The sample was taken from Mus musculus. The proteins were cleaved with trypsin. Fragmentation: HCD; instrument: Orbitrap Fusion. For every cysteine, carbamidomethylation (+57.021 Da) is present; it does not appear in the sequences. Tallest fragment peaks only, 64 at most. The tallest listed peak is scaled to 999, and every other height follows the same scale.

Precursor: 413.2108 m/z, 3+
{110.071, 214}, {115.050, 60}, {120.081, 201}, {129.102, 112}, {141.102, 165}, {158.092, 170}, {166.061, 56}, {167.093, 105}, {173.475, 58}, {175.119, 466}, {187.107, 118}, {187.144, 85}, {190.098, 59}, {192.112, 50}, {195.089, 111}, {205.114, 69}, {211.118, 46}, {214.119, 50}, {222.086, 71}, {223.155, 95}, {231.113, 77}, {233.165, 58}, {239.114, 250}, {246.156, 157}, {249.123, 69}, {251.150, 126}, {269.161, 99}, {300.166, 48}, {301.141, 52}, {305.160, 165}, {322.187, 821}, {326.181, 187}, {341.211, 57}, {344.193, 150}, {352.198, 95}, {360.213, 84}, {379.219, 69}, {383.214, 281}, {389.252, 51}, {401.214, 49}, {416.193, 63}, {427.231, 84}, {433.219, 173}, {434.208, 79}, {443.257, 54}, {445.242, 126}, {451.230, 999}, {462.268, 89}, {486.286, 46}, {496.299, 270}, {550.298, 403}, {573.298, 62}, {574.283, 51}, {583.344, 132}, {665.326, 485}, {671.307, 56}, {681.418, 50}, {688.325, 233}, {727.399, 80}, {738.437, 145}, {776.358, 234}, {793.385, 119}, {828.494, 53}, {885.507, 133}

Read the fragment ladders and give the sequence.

Precursor: m/z 413.2108; charge: 3+; neutral mass: 1236.611 Da.

Reading from the C-terminal end, the y series starts at water plus a proton (19.018):
y1 175.119: +156.101 = R
y2 322.187: +147.068 = F
y3 451.230: +129.043 = E
y4 550.298: +99.068 = V
y5 665.326: +115.028 = D
y6 793.385: +128.059 = Q
Subtract the last y ion from the whole peptide (MH+): 444.23 = residues not identified by this step

Beginning at a proton (1.007), read the b ions from the N-terminus:
b(n) 344.193: +343.186 = residues not identified by this step
b(n) 445.242: +101.049 = T
b(n) 573.298: +128.056 = Q
b(n) 688.325: +115.027 = D

That gives [343.186]TQDVEFR; these steps do not settle the rest.

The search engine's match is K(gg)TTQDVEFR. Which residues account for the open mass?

K(gg)T weighs 343.186, for the gap of 343.186.
Peptide mass: 1236.610 Da (calculated).

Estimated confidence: 99%
Peak annotations:
120.081 → Imm-F
158.092 → y1-NH3
175.119 → y1
214.119 → b3-H2O²⁺
305.160 → y2-NH3
322.187 → y2
326.181 → b2-H2O
344.193 → b2
427.231 → b3-H2O
433.219 → y3-H2O
434.208 → y3-NH3
445.242 → b3
451.230 → y3
550.298 → y4
573.298 → b4
665.326 → y5
688.325 → b5
776.358 → y6-NH3
793.385 → y6